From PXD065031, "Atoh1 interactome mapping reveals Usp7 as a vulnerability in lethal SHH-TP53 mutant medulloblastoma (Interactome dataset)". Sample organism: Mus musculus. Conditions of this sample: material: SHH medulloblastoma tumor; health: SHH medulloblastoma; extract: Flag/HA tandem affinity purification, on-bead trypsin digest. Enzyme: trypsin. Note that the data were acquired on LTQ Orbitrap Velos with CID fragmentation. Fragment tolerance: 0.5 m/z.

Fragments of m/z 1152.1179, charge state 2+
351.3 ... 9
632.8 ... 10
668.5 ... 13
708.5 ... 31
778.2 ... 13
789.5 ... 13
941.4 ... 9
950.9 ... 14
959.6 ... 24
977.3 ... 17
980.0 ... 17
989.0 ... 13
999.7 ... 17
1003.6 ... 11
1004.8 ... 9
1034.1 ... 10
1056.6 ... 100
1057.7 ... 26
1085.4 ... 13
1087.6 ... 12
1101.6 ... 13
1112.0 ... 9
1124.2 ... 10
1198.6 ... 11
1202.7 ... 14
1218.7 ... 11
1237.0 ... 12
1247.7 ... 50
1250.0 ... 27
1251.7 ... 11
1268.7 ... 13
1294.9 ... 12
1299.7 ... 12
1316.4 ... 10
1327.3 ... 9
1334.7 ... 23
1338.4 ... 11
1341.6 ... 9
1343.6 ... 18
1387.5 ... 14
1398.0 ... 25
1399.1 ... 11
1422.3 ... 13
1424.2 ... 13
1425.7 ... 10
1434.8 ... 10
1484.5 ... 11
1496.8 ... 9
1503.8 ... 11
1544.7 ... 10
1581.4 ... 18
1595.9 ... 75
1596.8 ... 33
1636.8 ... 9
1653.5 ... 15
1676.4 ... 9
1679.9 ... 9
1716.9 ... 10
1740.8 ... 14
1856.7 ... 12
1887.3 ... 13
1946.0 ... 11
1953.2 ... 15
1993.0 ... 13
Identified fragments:
m/z 668.5: y6
m/z 959.6: y9
m/z 1056.6: y10
m/z 1595.9: y15
m/z 1953.2: y18
m/z 977.3: y18^2
m/z 1034.1: y19^2
m/z 351.3: b3
m/z 708.5: b6
m/z 1003.6: b9
m/z 1247.7: b11
m/z 789.5: y15-H2O^2
m/z 1057.7: y10 isotope
m/z 1596.8: y15 isotope
What it could be:
  VHNPFLPTPMLPPPPPPPMAR (highly likely)
Mods: none
Elemental formula: C109H167N27O24S2
Calculated mass: 2302.2119 Da
Precursor mass error: +4.1 ppm
Cleavages seen: 7 of 20
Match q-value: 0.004
From protein: Nuclear factor 1 A-type (Nfia, Q02780)
Protein positions: 450-470
Species: Mus musculus
Observed mass: 2302.221 Da
Residues whose order the peaks leave open: V1-H2, P4-L6, P7-P9, M10-L11, P16-R21